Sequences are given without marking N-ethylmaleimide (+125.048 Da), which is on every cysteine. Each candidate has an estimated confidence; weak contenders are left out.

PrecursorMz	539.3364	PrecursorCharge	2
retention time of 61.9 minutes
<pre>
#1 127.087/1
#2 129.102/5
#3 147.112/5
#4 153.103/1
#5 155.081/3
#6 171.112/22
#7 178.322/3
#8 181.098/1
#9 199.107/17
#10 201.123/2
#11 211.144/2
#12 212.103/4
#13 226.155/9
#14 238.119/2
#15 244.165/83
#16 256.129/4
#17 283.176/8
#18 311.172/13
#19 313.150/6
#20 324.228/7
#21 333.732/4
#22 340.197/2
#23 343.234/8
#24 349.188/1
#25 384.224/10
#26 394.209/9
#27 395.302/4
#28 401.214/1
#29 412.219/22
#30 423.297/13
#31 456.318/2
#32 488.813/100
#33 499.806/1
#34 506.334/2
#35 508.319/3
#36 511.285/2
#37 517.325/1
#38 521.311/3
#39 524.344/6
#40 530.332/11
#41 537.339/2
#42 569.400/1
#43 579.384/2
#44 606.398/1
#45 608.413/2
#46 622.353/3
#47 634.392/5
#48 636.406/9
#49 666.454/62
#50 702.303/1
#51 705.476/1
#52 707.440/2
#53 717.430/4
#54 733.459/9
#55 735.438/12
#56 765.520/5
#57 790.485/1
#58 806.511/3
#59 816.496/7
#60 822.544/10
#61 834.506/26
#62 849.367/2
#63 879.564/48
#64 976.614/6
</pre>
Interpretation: TPGGVPLLVPK, 0.99
Calculated mass: 1076.6594 Da; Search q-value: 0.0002; Stretches of unproven order: none
Peak annotations:
<pre>
#1 127.087/1 <internal PG-CO>
#2 129.102/5 <y1-H2O>
#3 147.112/5 <y1>
#4 153.103/1 <n/a>
#5 155.081/3 <internal PG>
#6 171.112/22 <a2>
#7 178.322/3 <n/a>
#8 181.098/1 <b2-H2O>
#9 199.107/17 <b2>
#10 201.123/2 <n/a>
#11 211.144/2 <internal PL>
#12 212.103/4 <internal PGG>
#13 226.155/9 <y2-H2O>
#14 238.119/2 <b3-H2O>
#15 244.165/83 <y2>
#16 256.129/4 <b3>
#17 283.176/8 <n/a>
#18 311.172/13 <internal PGGV>
#19 313.150/6 <b4>
#20 324.228/7 <internal PLL>
#21 333.732/4 <y6(2+)>
#22 340.197/2 <n/a>
#23 343.234/8 <y3>
#24 349.188/1 <n/a>
#25 384.224/10 <a5>
#26 394.209/9 <b5-H2O>
#27 395.302/4 <n/a>
#28 401.214/1 <n/a>
#29 412.219/22 <b5>
#30 423.297/13 <internal VPLL>
#31 456.318/2 <y4>
#32 488.813/100 <y10(2+)>
#33 499.806/1 <n/a>
#34 506.334/2 <n/a>
#35 508.319/3 <n/a>
#36 511.285/2 <n/a>
#37 517.325/1 <n/a>
#38 521.311/3 <internal PGGVPL>
#39 524.344/6 <n/a>
#40 530.332/11 <prec-H2O(2+)>
#41 537.339/2 <n/a>
#42 569.400/1 <y5>
#43 579.384/2 <n/a>
#44 606.398/1 <n/a>
#45 608.413/2 <n/a>
#46 622.353/3 <b7>
#47 634.392/5 <n/a>
#48 636.406/9 <n/a>
#49 666.454/62 <y6>
#50 702.303/1 <n/a>
#51 705.476/1 <n/a>
#52 707.440/2 <a8>
#53 717.430/4 <b8-H2O>
#54 733.459/9 <n/a>
#55 735.438/12 <b8>
#56 765.520/5 <y7>
#57 790.485/1 <n/a>
#58 806.511/3 <a9>
#59 816.496/7 <b9-H2O>
#60 822.544/10 <y8>
#61 834.506/26 <b9>
#62 849.367/2 <n/a>
#63 879.564/48 <y9>
#64 976.614/6 <y10>
</pre>

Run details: Organisms in this study: Yarrowia lipolytica and Rhodotorula toruloides. Sample conditions: strain: IFO0880; material: cells; method: label-free data-dependent acquisition, Orbitrap Fusion Lumos. Digestion protease: trypsin. Fragmentation used: HCD.